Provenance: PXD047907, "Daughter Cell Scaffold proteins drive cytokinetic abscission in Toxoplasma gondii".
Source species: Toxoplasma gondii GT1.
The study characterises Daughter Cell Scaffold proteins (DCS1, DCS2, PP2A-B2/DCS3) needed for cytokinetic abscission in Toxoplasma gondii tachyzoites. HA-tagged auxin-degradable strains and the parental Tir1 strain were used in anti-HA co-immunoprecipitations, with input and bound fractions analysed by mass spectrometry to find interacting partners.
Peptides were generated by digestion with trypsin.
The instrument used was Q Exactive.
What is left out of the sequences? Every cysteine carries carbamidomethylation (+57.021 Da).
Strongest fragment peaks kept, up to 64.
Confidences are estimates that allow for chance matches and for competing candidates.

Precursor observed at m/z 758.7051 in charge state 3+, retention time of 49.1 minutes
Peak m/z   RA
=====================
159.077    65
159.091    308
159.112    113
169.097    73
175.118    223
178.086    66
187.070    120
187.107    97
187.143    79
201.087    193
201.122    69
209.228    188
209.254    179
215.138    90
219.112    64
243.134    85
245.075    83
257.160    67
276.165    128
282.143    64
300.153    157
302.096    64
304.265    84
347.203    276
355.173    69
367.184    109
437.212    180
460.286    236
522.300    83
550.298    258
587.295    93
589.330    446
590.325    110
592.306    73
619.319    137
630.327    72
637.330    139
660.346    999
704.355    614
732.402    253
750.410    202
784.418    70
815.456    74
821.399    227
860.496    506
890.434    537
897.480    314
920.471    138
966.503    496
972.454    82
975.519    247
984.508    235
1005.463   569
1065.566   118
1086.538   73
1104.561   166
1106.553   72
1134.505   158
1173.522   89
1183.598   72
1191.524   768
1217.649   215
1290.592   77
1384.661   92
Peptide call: AVEHLSLFSVGEDWDEIATR
ID confidence: 99%
Close rivals: none
Molecular formula: C101H152N26O34
Monoisotopic mass: 2273.0964 Da
Mass error: -1.3 ppm
Matched intensity: 65%
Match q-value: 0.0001
Protein: TAP42 family protein (TGGT1_218250, S7WHJ6)
Residues: 192-211
Organism: Toxoplasma gondii
Measured neutral mass: 2273.093 Da
Labelled peaks: 175.118 is y1 +R; 276.165 is y2 +T; 347.203 is y3 +A; 460.286 is y4 +I; 589.330 is y5 +E; 704.355 is y6 +D; 890.434 is y7 +W; 1005.463 is y8 +D; 1134.505 is y9 +E; 1191.524 is y10 +G; 1290.592 is y11 +V; 300.153 is b3 +AVE; 437.212 is b4 +H; 219.112 is b4 2+; 550.298 is b5 +L; 637.330 is b6 +S; 750.410 is b7 +L; 897.480 is b8 +F; 984.508 is b9 +S; 1384.661 is b13; 1173.522 is y10-H2O; 282.143 is b3-H2O; 619.319 is b6-H2O; 732.402 is b7-H2O; 966.503 is b9-H2O; 1065.566 is b10-H2O; 522.300 is a5; 159.077 is GE-CO internal; 159.112 is SV-CO internal; 169.097 is SV-H2O internal; 187.070 is GE internal; 187.107 is SV internal; 201.122 is LS internal; 215.138 is EI-CO internal; 243.134 is EI internal; 245.075 is ED internal; 302.096 is GED internal; 159.091 is immonium W